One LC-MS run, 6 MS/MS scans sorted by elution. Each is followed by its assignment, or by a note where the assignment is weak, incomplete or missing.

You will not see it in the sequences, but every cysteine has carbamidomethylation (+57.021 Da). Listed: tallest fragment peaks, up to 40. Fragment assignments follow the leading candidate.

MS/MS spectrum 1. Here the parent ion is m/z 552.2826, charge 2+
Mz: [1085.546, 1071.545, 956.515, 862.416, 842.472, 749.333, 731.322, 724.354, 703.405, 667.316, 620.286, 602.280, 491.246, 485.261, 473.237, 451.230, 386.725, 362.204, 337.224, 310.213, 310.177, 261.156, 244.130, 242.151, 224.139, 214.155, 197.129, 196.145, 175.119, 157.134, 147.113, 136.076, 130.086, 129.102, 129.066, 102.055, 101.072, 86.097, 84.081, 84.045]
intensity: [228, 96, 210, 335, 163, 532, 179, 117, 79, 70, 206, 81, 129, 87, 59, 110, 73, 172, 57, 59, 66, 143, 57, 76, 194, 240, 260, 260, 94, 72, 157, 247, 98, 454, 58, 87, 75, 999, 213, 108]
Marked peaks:
84.045  E-H2O immonium
84.081  K-NH3 immonium
86.097  L/I immonium
101.072  a1
102.055  E immonium
129.102  y1-H2O
130.086  y1-NH3
147.113  y1
214.155  a2
224.139  b2-H2O
242.151  b2
244.130  y2-NH3
261.156  y2
337.224  b3-H2O
362.204  y3
473.237  y4-H2O
485.261  internal LIEE
491.246  y4
602.280  y5-H2O
620.286  y5
724.354  b6-H2O
731.322  y6-H2O
749.333  y6
862.416  y7
Candidate peptides:
1. QLIEEETNK (confident, 99%)
PTMs: none
Chemical formula: C46H78N12O19
Calculated monoisotopic mass: 1102.5506 Da
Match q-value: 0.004

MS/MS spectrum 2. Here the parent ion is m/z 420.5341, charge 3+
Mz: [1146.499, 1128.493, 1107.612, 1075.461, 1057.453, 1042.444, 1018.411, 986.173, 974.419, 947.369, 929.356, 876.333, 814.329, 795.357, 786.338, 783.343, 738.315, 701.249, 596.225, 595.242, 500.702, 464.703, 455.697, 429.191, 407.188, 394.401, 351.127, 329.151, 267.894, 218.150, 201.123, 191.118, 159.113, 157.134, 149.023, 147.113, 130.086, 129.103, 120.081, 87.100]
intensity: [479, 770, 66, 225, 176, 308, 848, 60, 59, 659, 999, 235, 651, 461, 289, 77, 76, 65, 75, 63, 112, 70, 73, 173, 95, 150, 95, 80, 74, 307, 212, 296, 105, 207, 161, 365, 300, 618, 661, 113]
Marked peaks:
120.081  F immonium
129.103  y1-H2O
130.086  y1-NH3
147.113  y1
157.134  a2
201.123  y2-NH3
218.150  y2
407.188  y7++
455.697  y8-H2O++
464.703  y8++
595.242  y5-H2O
596.225  y5-NH3
786.338  a7
795.357  y7-H2O
814.329  b7
1042.444  b9
1057.453  y9-H2O
1075.461  y9
1128.493  y10-H2O
1146.499  y10
Candidate peptides:
1. IAFDSIEIDAK + a calcium ion in place of two protons (+37.947 Da) (site open) (probable, 90%)

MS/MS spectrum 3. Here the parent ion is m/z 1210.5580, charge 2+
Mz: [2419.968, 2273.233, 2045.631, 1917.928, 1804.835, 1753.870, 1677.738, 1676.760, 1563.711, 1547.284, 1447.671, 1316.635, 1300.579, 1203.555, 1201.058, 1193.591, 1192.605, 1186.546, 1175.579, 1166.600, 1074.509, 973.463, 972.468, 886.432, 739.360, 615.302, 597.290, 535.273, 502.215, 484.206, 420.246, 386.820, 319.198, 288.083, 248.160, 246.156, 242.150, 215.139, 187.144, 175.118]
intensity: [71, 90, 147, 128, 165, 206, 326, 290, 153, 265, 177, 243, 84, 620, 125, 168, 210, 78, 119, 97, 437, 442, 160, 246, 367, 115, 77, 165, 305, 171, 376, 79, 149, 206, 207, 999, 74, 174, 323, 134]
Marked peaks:
187.144  a2
215.139  b2
248.160  y2
288.083  internal DGD
319.198  y3
420.246  y4
484.206  b5-H2O
502.215  b5
535.273  y5
597.290  b6-H2O
615.302  b6
739.360  y7
886.432  y8
972.468  b9
973.463  y9
1074.509  y10
1201.058  prec-H2O++
1203.555  y11
1316.635  y12
1447.671  y13
1676.760  y15
1804.835  y16
1917.928  y17
Candidate peptides:
1. TIDGDLKNDMIETSFGFDTATK selected as M+1 (probable, 85%)
2. another sequence or form (unlikely, 15%)
PTMs: none
Chemical formula: C104H163N25O39S
Calculated monoisotopic mass: 2418.1261 Da

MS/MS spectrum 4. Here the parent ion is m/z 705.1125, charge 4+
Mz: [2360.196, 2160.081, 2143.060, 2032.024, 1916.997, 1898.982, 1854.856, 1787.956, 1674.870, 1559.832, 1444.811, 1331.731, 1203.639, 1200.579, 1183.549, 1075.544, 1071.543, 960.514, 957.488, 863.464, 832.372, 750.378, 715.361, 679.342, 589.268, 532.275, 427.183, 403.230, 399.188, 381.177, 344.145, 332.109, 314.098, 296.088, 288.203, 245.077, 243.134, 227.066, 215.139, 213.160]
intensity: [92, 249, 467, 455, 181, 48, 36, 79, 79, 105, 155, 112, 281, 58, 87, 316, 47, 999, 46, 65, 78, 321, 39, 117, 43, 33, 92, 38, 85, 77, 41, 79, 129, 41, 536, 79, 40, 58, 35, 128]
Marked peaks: no assignments
Candidate peptides: no reliable match

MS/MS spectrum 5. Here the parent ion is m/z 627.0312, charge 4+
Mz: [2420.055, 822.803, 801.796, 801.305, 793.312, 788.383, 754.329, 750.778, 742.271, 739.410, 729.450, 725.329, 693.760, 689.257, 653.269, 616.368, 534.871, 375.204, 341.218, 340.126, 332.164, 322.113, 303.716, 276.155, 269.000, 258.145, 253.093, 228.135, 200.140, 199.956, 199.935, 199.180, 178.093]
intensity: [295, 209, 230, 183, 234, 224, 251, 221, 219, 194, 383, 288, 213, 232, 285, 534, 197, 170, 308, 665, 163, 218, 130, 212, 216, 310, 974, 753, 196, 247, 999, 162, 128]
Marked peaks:
200.140  internal IN-CO
228.135  internal IN
253.093  b2
258.145  y2-H2O
276.155  y2
322.113  b3-H2O
340.126  b3
341.218  internal INL
375.204  internal FIN
616.368  y5
653.269  b6-H2O
693.760  b11++
725.329  y11++
729.450  y6
742.271  b12-NH3++
750.778  b12++
Candidate peptides:
1. DHSPFSQAWYENEFINLIEK plus a calcium ion in place of two protons (+37.947 Da), site not determined (possible, 40%)
2. another sequence or form (possible, 60%)

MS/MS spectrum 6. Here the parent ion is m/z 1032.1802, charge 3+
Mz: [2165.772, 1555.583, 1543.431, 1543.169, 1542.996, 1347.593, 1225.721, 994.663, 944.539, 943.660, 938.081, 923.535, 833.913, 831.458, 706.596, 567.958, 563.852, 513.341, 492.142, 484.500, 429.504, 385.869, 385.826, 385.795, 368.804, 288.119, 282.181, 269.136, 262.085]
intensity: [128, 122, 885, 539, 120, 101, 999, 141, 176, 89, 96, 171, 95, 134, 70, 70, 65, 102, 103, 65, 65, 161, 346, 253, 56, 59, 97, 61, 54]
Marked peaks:
262.085  b2
282.181  internal PLA
492.142  b4
831.458  y8
944.539  y9
1225.721  y12
Candidate peptides:
1. TCDDIPYGGGAGMLM(+15.99)LAEPLALALDSVQAK selected as M+1 (unlikely, 35%)
2. TCDDIPYGGGAGM(+15.99)LMLAEPLALALDSVQAK selected as M+1 (unlikely, 25%)
3. another sequence or form (possible, 40%)

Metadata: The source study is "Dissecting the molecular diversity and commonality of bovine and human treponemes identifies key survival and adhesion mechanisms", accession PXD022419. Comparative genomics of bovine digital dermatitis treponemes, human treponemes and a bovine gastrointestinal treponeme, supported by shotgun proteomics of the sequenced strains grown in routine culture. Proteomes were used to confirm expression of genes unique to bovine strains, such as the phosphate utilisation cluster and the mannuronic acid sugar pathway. Experimental condition: organism: Treponema phagedenis; material: cell pellet. Enzyme used for proteolysis: trypsin. These spectra were measured on Q Exactive.